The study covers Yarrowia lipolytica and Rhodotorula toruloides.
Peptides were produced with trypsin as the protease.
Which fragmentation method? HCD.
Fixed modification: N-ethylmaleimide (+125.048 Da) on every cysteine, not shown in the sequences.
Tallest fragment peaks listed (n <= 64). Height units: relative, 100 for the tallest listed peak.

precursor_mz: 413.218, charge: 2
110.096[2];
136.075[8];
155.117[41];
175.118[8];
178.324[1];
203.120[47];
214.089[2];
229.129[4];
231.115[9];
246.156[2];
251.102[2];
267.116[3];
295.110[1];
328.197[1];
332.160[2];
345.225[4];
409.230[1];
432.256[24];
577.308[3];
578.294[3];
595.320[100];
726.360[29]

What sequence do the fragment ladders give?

The precursor has m/z 413.218 and charge 2+, which gives a neutral mass of 824.421 Da.

From a start of water plus a proton (19.018), the y ions read from the C-terminal end:
y1 175.118: +156.100 = R
y2 246.156: +71.038 = A
y3 345.225: +99.069 = V
y4 432.256: +87.031 = S
y5 595.320: +163.064 = Y
y6 726.360: +131.040 = M
Last y ion to MH+: 99.07 = V

The sequence assigned to this spectrum is VMYSVAR, and its computed mass is 824.421 Da.

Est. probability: 0.99
Assignments: 595.320 -> y(5), 203.120 -> a(2), 726.360 -> y(6), 432.256 -> y(4), 231.115 -> b(2), 175.118 -> y(1), 136.075 -> immonium Y, 345.225 -> y(3), 229.129 -> y(2)-NH3, 267.116 -> internal MY-CO, 577.308 -> y(5)-H2O, 578.294 -> y(5)-NH3, 246.156 -> y(2), 251.102 -> internal YS, 328.197 -> y(3)-NH3, 295.110 -> internal MY